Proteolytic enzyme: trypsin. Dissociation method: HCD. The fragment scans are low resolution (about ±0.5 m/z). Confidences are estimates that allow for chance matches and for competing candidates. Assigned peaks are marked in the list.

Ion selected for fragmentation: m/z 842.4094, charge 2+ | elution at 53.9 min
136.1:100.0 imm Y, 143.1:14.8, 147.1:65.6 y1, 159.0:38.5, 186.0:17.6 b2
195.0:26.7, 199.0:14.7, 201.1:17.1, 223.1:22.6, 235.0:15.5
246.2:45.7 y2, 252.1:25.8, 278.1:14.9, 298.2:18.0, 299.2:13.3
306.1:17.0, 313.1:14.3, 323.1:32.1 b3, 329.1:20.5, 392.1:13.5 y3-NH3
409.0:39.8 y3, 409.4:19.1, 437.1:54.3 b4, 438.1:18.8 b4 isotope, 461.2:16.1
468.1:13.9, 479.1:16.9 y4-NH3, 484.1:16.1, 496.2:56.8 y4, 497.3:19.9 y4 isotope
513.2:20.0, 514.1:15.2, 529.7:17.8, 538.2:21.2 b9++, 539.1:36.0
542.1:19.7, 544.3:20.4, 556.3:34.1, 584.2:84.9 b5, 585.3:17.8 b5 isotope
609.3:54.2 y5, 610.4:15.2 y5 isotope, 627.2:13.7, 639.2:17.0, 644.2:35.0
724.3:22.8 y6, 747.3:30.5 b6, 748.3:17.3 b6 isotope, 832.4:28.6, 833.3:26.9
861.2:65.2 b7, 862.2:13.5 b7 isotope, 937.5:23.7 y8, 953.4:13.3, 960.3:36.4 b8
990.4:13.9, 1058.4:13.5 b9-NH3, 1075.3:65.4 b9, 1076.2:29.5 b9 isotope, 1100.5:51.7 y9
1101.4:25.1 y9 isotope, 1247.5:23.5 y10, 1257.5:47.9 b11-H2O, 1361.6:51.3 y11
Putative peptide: [Carbamidomethyl]-AGHNFYNVDLSYVK 0.65 / AGH[Carbamidomethyl]NFYNVDLSYVK 0.05